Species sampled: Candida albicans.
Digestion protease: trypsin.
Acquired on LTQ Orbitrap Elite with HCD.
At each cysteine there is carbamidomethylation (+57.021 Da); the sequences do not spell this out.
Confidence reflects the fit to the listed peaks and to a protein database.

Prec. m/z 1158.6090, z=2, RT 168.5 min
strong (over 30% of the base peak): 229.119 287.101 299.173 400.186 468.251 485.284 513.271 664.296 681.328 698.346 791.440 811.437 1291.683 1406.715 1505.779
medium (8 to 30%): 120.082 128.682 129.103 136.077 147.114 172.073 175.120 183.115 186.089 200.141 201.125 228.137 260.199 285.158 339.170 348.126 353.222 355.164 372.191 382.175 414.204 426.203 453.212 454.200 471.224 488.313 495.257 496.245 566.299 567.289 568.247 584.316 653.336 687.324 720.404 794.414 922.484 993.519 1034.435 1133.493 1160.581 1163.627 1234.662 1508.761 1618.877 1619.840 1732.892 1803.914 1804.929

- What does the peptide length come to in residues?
  23 residues.

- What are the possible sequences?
  LDGNIANIVN[+0.9840]GAGLAMATMDIIK (confident, 99%)

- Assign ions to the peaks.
  y1-H2O 129.103
y1 147.114
GN internal 172.073
AN internal 186.089
NI-CO internal 200.141
a2 201.125
NI internal 228.137
b2 229.119
y2 260.199
GNI internal 285.158
DGN internal 287.101
NIA internal 299.173
TMD internal 348.126
a4 372.191
b4-H2O 382.175
b4 400.186
y4 488.313
b5-H2O 495.257
b5-NH3 496.245
b5 513.271
b6-H2O 566.299
b6 584.316
b7-NH3 681.328
b7 698.346
y6 720.404
y7 791.440
b8-NH3 794.414
b8 811.437
y8 922.484
y9 993.519
y11 1163.627
y12 1234.662
y13 1291.683
y14 1406.715
y15 1505.779
b16-NH3 1508.761
y16 1618.877
y17 1732.892

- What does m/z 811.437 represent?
  Peak m/z 811.437 -> b8: the first 8 residues (LDGNIANI), charge 1+.

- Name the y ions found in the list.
  y1, y2, y4, y6, y7, y8, y9, y11, y12, y13, y14, y15, y16 and y17.

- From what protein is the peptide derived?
  Succinate--CoA ligase [ADP-forming] subunit beta, mitochondrial (LSC2, A0A1D8PTB5), residues 281 to 303.